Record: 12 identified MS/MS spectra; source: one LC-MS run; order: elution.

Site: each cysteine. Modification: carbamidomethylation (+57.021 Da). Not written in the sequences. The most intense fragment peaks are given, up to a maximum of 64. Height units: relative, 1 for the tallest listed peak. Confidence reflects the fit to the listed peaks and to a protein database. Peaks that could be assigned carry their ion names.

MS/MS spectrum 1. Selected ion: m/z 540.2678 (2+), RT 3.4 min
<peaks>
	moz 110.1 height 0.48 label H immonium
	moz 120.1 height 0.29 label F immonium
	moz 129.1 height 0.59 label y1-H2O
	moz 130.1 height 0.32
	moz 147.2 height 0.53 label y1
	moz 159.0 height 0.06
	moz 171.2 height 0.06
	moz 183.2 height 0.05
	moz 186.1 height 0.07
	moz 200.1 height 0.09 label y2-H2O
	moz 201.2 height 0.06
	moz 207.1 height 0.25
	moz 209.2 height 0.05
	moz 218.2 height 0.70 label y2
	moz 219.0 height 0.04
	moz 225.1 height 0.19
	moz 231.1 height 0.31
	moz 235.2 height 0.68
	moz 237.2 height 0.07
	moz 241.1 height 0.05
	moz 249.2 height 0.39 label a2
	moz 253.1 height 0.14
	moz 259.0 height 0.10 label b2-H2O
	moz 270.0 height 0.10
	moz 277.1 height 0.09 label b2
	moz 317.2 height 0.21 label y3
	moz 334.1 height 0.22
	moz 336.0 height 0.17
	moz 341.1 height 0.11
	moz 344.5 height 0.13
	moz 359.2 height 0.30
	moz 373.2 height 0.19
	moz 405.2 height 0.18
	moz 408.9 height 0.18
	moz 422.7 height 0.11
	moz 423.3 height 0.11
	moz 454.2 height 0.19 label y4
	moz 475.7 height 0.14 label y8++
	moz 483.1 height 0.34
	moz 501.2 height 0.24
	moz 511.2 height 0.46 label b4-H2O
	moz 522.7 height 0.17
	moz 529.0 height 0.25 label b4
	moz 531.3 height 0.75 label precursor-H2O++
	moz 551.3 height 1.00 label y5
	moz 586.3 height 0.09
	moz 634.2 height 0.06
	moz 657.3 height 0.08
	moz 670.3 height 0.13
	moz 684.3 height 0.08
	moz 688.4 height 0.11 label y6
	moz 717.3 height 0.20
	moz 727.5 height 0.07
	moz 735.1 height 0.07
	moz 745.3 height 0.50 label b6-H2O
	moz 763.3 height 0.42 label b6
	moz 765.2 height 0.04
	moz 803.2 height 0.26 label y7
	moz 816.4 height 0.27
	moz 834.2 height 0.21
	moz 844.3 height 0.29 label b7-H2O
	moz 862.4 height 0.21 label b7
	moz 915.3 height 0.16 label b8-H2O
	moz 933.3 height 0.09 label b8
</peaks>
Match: EFDHPHVAK, probability 0.99

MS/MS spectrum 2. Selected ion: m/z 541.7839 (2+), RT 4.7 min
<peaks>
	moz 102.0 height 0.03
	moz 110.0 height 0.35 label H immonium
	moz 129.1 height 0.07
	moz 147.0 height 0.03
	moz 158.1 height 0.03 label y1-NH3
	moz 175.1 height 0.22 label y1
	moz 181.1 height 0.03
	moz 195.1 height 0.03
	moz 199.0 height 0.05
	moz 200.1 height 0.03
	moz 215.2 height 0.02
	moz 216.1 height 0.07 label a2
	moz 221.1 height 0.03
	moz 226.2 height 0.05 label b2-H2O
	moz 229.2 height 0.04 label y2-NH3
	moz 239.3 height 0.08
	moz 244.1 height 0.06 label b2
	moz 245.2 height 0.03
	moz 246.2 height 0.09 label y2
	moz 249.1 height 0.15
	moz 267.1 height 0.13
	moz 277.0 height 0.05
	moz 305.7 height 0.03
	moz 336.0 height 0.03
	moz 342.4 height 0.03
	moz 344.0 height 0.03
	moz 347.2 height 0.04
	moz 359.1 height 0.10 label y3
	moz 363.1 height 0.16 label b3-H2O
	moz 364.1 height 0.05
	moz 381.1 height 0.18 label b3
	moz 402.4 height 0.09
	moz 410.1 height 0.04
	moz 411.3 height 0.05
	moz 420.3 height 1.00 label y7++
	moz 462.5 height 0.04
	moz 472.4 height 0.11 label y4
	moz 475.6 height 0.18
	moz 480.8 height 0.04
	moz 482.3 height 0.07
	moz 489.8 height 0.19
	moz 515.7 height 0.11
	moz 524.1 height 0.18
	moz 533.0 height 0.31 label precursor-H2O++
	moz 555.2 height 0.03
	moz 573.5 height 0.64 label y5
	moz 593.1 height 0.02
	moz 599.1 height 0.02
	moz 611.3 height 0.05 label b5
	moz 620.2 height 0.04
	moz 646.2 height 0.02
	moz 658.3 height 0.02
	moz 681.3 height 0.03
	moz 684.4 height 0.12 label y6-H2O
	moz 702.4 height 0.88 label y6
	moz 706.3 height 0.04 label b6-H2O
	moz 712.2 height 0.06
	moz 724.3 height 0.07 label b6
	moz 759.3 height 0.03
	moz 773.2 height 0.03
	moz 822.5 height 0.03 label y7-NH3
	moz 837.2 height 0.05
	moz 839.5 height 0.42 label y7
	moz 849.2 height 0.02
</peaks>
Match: NEHETLLAR, probability 0.99

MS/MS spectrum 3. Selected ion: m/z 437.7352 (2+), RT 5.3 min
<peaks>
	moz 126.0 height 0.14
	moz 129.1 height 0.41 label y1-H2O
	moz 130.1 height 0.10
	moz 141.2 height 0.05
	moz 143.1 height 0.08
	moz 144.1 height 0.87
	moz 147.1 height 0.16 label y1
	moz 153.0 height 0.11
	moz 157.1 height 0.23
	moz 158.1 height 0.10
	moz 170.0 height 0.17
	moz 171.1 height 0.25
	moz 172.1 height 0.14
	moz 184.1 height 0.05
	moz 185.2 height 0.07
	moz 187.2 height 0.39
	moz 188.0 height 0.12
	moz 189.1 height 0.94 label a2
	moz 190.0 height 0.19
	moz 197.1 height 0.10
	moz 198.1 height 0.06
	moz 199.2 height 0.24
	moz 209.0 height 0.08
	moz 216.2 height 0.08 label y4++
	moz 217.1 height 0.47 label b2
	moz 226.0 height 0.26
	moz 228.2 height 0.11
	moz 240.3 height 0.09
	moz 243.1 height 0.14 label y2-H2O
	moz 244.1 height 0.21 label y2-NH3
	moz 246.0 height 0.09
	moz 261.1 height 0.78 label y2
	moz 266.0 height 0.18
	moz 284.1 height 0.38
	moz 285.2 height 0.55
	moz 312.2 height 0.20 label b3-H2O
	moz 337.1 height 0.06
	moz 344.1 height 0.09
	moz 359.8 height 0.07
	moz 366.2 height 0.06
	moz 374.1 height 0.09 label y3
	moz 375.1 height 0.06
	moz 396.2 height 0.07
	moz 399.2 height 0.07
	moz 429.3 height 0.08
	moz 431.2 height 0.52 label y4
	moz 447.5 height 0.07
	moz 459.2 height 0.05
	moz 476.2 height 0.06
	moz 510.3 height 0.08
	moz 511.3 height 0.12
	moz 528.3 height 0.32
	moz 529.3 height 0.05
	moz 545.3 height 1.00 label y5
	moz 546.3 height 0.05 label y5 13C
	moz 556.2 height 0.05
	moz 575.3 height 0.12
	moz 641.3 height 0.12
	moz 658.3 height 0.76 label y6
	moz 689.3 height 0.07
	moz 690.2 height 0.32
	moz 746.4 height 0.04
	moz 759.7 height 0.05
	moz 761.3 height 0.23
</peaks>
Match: DTINGLNK, probability 0.99

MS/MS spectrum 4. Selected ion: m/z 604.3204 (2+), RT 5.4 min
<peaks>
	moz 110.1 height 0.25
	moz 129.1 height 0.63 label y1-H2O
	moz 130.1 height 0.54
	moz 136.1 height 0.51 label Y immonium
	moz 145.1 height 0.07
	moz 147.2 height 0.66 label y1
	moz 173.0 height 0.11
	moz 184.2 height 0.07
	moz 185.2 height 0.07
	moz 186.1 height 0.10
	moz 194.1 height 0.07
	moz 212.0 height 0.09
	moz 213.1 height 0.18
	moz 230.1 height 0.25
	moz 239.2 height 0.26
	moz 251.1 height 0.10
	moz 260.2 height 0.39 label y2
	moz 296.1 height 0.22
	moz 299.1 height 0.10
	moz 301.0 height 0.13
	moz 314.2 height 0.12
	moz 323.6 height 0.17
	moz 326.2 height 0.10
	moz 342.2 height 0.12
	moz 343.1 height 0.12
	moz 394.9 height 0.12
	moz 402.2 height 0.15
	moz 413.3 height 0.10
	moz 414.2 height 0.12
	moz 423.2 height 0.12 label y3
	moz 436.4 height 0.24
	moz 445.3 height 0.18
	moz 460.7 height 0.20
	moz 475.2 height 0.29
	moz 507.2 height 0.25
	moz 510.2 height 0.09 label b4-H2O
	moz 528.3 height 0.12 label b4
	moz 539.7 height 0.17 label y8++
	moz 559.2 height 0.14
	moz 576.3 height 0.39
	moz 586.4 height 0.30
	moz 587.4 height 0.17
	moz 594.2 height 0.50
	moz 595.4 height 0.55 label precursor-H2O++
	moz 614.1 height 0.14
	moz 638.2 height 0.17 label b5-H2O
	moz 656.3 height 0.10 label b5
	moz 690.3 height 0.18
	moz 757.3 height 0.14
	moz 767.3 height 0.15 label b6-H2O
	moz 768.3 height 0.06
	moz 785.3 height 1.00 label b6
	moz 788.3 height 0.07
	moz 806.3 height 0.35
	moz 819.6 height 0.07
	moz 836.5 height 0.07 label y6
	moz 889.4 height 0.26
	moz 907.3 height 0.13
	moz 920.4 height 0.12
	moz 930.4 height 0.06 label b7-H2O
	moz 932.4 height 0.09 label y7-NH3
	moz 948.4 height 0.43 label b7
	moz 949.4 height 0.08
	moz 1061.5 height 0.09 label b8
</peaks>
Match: EEIRQEYLK, probability 0.99

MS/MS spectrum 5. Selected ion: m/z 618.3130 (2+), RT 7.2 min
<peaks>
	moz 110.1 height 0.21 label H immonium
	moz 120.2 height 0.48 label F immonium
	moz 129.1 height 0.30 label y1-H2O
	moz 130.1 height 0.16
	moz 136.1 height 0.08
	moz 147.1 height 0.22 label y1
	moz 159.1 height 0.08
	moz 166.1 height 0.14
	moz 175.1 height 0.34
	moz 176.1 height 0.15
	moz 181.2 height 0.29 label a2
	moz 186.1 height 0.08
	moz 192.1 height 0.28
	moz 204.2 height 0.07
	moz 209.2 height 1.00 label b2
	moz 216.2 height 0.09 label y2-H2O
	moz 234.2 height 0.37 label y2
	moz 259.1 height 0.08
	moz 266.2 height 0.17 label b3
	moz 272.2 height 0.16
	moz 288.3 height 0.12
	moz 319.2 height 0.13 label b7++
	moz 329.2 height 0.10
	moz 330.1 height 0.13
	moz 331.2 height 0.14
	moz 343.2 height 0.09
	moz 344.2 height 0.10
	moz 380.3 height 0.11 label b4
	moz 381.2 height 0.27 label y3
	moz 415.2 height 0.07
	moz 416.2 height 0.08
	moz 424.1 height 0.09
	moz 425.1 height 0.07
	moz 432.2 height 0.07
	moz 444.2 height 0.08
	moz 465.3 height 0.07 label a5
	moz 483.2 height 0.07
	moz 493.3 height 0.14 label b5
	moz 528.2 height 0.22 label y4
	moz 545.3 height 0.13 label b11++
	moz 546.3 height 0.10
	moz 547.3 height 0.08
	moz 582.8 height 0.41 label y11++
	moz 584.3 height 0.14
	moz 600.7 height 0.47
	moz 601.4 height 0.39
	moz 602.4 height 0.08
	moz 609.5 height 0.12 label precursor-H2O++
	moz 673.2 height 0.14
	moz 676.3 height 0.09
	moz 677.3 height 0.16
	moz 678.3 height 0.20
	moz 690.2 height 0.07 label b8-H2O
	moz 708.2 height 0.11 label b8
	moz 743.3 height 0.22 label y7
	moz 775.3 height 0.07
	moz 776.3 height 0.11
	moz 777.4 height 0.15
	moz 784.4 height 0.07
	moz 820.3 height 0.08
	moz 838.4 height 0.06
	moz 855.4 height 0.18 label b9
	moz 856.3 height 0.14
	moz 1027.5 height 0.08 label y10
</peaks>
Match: AHGNLGSAFFSK, probability 0.99

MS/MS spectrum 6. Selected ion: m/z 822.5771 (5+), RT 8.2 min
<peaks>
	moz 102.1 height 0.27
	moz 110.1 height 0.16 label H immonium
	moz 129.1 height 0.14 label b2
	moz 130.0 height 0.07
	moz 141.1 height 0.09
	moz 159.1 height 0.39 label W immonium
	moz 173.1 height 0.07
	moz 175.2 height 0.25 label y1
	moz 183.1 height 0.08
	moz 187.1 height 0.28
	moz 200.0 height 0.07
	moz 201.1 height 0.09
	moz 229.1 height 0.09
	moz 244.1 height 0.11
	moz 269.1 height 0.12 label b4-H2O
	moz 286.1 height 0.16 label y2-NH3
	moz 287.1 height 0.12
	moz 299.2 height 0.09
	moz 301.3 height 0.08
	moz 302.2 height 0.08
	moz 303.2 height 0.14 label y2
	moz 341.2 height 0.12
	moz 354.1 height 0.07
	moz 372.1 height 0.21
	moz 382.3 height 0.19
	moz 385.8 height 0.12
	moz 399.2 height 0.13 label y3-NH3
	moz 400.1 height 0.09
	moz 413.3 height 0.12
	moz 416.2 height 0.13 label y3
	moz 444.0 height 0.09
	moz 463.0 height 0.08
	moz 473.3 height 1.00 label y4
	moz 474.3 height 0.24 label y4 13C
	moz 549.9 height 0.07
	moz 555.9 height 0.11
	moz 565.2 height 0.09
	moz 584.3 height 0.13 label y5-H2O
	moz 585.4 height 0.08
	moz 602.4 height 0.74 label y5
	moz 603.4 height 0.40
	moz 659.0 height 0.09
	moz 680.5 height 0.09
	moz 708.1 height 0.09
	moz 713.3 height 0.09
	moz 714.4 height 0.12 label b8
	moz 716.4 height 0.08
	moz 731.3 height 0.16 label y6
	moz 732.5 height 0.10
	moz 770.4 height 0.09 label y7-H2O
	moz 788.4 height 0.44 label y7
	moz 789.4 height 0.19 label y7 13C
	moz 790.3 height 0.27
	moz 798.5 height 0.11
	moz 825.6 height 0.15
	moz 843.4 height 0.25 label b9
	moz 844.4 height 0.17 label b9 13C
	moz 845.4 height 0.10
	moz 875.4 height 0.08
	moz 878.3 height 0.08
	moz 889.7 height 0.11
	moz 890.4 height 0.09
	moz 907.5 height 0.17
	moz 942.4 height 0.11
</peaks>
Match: AGTGLKGEEVEGAGWMPGREPTTHAEAQGDEGDGEEGLQR, probability 0.90

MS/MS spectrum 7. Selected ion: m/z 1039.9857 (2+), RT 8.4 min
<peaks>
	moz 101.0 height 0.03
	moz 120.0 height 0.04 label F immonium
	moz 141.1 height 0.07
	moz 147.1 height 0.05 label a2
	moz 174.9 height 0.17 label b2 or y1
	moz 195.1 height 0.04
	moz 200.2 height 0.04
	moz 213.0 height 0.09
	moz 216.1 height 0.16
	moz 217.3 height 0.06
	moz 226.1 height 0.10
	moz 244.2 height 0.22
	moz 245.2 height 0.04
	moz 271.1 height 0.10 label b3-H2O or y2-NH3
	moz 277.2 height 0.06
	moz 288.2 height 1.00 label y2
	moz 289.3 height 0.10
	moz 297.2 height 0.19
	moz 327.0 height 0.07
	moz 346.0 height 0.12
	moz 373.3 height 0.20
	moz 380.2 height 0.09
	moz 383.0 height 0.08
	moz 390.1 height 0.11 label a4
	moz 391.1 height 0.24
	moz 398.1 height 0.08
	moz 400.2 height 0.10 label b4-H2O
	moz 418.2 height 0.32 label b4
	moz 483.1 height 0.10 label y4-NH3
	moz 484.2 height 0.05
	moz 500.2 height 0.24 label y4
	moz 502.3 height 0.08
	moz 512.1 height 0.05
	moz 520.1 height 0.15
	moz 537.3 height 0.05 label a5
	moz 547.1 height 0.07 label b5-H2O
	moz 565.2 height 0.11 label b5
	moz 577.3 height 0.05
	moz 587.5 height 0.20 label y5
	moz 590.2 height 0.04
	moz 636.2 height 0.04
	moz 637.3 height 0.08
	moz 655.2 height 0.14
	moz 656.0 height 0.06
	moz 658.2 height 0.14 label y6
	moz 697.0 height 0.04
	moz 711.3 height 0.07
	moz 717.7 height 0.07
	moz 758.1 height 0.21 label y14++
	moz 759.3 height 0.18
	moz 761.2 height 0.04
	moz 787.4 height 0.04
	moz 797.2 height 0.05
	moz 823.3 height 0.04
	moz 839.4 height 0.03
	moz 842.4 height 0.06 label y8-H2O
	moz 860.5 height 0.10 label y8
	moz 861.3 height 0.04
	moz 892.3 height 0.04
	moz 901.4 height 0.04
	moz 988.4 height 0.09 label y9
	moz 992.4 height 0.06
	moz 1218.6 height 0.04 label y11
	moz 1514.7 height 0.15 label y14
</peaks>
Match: SSNEFPAQTEQTTASPDIR, probability 0.99

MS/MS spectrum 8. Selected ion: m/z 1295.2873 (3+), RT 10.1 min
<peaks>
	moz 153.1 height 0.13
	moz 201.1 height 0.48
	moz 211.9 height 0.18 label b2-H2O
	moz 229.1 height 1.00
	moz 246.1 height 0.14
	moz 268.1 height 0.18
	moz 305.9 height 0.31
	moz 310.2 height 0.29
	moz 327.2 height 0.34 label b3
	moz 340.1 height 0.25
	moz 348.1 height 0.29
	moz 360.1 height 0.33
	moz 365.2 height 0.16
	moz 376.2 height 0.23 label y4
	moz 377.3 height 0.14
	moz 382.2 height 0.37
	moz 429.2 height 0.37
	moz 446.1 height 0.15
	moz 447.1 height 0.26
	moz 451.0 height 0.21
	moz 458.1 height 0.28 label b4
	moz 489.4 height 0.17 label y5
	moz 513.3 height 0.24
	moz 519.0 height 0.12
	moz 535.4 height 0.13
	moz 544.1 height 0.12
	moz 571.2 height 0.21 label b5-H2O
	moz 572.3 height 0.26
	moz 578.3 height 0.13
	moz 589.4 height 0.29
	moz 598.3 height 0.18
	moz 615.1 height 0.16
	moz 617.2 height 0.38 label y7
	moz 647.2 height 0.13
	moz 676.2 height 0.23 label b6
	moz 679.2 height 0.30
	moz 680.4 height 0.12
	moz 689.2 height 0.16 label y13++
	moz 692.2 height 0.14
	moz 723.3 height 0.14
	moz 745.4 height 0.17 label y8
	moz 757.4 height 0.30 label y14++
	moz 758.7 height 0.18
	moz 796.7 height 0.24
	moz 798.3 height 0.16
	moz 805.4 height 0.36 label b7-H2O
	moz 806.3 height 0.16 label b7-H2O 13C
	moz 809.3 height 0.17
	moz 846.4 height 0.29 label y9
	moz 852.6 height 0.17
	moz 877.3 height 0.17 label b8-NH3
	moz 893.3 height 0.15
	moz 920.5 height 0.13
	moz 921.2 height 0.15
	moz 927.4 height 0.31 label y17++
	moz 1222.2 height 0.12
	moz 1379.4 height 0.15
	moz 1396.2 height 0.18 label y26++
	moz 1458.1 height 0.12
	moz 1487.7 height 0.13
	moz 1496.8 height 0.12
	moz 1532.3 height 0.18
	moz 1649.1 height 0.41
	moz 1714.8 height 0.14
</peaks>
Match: NDPMMSFAAQPNQGSLVNQNLLHHQHQTQGALGGSR, probability 0.90

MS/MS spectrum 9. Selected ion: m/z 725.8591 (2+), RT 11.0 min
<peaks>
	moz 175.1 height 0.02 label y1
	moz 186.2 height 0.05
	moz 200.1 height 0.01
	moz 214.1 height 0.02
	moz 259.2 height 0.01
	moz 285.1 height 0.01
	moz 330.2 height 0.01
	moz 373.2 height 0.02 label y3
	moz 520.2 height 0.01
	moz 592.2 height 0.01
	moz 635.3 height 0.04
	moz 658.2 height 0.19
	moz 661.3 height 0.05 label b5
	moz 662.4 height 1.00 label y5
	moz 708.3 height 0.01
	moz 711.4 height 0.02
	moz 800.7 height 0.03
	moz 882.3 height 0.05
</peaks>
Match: EIFRDKCETPR, probability 0.90

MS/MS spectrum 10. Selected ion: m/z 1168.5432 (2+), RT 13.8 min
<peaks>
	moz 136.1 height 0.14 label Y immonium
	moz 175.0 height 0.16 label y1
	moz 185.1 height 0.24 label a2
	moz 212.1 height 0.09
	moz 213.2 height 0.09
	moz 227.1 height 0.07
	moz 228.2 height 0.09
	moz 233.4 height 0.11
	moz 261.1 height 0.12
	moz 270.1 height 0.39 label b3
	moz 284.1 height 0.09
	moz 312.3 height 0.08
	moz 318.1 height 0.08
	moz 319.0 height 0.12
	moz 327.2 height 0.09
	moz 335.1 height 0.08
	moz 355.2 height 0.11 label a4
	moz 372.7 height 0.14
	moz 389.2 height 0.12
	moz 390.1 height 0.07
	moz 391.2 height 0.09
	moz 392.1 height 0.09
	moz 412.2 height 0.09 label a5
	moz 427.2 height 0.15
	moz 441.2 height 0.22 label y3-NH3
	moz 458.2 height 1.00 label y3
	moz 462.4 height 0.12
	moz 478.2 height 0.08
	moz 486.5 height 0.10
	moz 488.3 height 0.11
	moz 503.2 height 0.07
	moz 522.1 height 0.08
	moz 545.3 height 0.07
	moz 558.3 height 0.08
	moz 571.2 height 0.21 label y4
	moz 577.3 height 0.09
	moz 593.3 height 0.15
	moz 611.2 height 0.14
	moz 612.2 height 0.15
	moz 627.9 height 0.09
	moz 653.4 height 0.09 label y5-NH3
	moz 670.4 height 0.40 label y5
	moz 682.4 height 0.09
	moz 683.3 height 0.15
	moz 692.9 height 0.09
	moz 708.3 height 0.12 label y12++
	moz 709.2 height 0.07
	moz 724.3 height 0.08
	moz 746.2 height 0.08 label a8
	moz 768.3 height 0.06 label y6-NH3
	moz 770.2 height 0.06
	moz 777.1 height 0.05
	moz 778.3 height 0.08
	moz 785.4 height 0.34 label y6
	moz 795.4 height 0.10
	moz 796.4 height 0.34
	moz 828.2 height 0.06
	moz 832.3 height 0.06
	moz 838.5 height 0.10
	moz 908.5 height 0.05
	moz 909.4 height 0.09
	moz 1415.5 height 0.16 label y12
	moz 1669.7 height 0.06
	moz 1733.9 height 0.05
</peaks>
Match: IVGIGYNGM(+15.99)PNGCSDDVLPWR, probability 0.90

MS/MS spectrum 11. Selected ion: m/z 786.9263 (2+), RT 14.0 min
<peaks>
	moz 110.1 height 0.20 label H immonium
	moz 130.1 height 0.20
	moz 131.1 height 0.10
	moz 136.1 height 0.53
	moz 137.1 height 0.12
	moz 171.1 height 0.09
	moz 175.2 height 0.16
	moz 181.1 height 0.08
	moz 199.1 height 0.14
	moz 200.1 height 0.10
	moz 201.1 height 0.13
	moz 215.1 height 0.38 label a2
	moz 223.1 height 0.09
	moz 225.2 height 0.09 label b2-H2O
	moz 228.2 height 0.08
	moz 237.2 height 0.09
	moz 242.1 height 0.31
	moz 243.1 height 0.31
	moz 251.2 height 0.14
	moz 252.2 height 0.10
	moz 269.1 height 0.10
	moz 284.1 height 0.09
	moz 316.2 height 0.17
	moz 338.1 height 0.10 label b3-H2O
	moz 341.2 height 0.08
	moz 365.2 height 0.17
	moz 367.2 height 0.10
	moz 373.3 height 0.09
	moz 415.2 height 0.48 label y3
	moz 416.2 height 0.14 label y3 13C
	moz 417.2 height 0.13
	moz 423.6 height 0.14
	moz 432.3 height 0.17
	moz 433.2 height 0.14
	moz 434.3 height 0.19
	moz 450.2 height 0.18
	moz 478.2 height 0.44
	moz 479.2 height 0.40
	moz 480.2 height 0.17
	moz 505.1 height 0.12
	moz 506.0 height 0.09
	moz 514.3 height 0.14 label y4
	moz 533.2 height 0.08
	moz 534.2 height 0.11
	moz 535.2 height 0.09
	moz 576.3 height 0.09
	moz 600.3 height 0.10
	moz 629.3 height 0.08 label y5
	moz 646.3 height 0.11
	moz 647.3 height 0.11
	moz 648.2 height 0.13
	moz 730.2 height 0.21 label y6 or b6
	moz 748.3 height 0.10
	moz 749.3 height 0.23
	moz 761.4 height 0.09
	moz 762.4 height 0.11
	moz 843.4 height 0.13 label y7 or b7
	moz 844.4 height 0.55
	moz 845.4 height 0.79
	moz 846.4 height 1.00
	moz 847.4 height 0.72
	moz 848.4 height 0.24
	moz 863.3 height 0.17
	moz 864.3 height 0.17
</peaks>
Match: EILQVFLTDVHMK, probability 0.99

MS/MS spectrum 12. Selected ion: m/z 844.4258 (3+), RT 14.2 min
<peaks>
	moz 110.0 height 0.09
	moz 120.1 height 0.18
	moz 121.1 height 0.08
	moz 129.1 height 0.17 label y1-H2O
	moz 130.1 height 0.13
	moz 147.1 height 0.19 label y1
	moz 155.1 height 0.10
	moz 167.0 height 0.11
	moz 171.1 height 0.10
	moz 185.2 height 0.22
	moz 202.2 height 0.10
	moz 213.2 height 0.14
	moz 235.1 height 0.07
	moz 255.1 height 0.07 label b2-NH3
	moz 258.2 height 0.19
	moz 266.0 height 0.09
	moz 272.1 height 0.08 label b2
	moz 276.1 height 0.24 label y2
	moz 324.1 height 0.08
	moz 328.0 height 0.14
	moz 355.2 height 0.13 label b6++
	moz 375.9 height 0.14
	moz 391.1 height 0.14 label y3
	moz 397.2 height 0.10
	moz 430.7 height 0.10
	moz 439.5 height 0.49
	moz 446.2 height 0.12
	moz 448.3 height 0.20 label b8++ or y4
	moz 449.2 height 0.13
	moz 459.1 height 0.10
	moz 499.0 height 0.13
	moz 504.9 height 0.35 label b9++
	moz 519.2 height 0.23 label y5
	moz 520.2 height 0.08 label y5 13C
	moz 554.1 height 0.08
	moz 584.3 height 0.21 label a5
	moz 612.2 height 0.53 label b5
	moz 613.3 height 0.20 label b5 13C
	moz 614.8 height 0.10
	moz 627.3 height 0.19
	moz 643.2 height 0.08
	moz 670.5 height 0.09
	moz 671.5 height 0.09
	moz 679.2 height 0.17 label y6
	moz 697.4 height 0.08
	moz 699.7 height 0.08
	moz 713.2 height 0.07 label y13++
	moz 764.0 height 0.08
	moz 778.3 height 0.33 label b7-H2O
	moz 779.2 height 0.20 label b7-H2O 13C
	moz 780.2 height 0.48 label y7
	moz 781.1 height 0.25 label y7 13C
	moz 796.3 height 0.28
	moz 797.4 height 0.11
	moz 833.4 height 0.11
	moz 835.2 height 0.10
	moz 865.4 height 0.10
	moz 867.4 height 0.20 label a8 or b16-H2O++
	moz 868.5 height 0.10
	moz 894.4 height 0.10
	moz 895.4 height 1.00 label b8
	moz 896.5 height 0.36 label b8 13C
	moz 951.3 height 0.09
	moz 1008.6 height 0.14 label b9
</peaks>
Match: DRLNLPSVLVLNSCGITCAGDEK, probability 0.99

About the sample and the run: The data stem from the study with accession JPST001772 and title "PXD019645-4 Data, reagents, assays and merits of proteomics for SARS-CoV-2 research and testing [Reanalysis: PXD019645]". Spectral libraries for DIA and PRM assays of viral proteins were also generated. Cell lysates digested, fractionated, analysed by LC-MS/MS on an Orbitrap Fusion Lumos. The protease used was trypsin. Spectrometer: Orbitrap Fusion Lumos. Fragments were measured at unit resolution, so match them within 0.5 m/z.